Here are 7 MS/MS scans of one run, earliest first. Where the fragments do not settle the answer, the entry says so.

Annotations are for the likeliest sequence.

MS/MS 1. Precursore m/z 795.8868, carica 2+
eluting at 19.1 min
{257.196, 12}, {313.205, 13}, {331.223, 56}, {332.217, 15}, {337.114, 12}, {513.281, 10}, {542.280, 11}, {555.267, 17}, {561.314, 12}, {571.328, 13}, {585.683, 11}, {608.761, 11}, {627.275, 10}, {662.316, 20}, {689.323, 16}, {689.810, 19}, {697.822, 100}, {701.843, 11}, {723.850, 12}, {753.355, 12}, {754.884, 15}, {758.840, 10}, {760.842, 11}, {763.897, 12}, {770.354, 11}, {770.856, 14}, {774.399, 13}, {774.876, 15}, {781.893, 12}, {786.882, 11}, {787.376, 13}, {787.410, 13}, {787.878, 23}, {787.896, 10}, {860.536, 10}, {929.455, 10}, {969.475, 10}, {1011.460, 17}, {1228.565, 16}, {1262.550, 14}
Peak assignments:
mz,ion
331.223,y2
662.316,y5
1011.460,y8
697.822,y12(2+)
929.455,b9
689.323,y12-NH3(2+)
786.882,parent-H2O(2+)
787.376,parent-NH3(2+)
787.878,parent-NH3(2+) 13C
Possible peptides:
* PVPGQTPHDESDRR (confidence 70%)
* something else (confidence 30%)
Measured neutral mass: 1589.759 Da

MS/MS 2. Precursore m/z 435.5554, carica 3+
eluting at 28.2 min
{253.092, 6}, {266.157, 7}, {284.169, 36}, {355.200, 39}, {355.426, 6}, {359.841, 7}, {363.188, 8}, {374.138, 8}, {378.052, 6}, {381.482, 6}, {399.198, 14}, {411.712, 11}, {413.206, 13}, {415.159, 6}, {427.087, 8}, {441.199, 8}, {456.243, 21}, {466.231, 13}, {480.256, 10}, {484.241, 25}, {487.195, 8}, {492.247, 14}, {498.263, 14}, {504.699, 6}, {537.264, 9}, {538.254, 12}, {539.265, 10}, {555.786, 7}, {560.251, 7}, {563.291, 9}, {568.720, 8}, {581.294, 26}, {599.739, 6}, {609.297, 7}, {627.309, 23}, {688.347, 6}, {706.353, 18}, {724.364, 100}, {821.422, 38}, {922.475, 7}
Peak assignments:
mz,ion
284.169,y2
399.198,y3
498.263,y4
627.309,y5
724.364,y6
821.422,y7
922.475,y8
484.241,b5
581.294,b6
480.256,y4-H2O
609.297,y5-H2O
706.353,y6-H2O
466.231,b5-H2O
563.291,b6-H2O
456.243,a5
253.092,internal DH
413.206,internal DT[Dehydrated]LT
441.199,internal PEVD
538.254,internal PPEVD
Possible peptides:
* ADT[Dehydrated]LTPPEVDHK (confidence 45%)
* AD[Dehydrated]TLTPPEVDHK (confidence 30%)
* ADTLT[Dehydrated]PPEVDHK (confidence 10%)
These differ only in where the modification sits.
Protein: Septin-4 (SEPTIN4, O43236)
Position in protein: 291-302
Measured neutral mass: 1303.644 Da

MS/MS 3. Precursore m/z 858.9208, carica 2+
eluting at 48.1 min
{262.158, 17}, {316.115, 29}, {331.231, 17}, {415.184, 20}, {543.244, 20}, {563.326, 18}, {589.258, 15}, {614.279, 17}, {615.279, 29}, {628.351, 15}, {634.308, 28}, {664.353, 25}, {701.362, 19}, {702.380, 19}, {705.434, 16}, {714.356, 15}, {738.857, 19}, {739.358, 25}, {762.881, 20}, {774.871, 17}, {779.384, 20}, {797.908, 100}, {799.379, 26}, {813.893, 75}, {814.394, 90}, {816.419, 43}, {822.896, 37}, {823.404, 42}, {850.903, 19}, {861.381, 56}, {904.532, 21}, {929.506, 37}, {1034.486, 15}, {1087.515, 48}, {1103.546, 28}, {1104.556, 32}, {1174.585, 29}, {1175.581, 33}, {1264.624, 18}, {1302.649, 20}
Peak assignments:
mz,ion
331.231,y3
702.380,y7
816.419,y8
929.506,y9
1103.546,y10
1174.585,y11
1302.649,y12
701.362,y13(2+)
316.115,b3
415.184,b4
543.244,b5
614.279,b6
1104.556,y10 13C
1175.581,y11 13C
Possible peptides:
* DEAVQAC[Propionamide]LNDGAQIAK (confidence 99%)
Precursor mass error: +7.1 ppm
Protein: Hyaluronan and proteoglycan link protein 1 (HAPLN1, P10915)
Position in protein: 273-288
Measured neutral mass: 1715.827 Da
Stretches of unproven order: D1-A3, D10-Q13, I14-K16

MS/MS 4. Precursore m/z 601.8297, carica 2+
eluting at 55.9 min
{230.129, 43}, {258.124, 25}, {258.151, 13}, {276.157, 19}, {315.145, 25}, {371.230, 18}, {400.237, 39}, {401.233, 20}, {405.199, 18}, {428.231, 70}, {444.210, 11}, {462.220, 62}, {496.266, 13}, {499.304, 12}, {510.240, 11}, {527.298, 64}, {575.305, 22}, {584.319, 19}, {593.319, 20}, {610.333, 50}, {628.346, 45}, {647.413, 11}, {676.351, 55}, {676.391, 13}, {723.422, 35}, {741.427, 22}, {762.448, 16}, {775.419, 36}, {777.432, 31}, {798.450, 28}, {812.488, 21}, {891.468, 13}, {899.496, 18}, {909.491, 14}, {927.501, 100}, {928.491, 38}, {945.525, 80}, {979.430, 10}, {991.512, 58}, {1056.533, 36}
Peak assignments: no ion series assigned
Possible peptides: unknown
Measured neutral mass: 1201.645 Da

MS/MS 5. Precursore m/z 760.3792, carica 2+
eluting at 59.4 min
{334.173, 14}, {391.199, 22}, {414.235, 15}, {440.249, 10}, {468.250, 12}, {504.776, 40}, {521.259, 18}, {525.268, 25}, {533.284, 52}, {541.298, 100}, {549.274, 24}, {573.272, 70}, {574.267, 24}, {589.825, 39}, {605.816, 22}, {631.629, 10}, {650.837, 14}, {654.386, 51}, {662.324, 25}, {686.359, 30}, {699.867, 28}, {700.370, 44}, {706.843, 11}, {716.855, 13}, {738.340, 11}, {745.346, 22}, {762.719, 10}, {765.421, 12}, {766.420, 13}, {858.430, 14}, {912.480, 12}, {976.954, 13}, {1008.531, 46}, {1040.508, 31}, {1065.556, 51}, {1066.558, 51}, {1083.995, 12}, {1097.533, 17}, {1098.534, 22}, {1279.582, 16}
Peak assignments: no ion series assigned
Possible peptides: not identified
Measured neutral mass: 1518.744 Da

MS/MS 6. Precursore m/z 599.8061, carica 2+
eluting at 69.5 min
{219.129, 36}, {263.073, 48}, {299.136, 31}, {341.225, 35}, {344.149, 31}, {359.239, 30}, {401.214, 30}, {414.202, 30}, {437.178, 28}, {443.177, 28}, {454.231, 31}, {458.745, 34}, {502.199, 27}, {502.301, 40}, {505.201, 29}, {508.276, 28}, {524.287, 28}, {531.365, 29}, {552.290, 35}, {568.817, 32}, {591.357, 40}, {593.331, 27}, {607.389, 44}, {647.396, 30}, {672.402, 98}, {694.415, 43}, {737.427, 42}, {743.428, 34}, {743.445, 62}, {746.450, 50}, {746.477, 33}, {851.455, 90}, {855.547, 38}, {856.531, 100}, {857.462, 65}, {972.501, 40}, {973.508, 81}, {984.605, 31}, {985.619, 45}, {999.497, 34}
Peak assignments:
mz,ion
607.389,y5
851.455,y7
Possible peptides:
* SLM[Oxidation]DEISFLK (confidence 55%)
* something else (confidence 45%)
Measured neutral mass: 1197.598 Da

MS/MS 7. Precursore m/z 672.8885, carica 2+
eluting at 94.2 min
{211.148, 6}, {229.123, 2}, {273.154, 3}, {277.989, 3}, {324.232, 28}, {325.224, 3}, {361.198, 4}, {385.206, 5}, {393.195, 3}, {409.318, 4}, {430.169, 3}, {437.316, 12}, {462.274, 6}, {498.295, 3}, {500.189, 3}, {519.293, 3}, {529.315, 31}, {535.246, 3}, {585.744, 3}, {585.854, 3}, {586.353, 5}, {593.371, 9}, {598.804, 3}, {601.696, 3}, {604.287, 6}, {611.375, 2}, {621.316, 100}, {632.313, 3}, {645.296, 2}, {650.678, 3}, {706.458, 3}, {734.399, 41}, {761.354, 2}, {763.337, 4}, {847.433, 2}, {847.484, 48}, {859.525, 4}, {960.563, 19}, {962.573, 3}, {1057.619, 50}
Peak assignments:
mz,ion
361.198,y2
621.316,y4
734.399,y5
847.484,y6
960.563,y7
1057.619,y8
529.315,y8(2+)
585.854,y9(2+)
385.206,b4
498.295,b5
611.375,b6
604.287,y4-NH3
593.371,b6-H2O
706.458,b7-H2O
Possible peptides:
* SSLPLLLPYWR (confidence 99%)
Precursor mass error: +1.7 ppm
Protein: Isoamyl acetate-hydrolyzing esterase 1 homolog (IAH1, Q2TAA2)
Position in protein: 221-231
Measured neutral mass: 1343.762 Da
Stretches of unproven order: P8-Y9, W10-R11

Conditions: organism=Homo sapiens. Enzymatic digestion was performed using trypsin. Run on timsTOF Pro.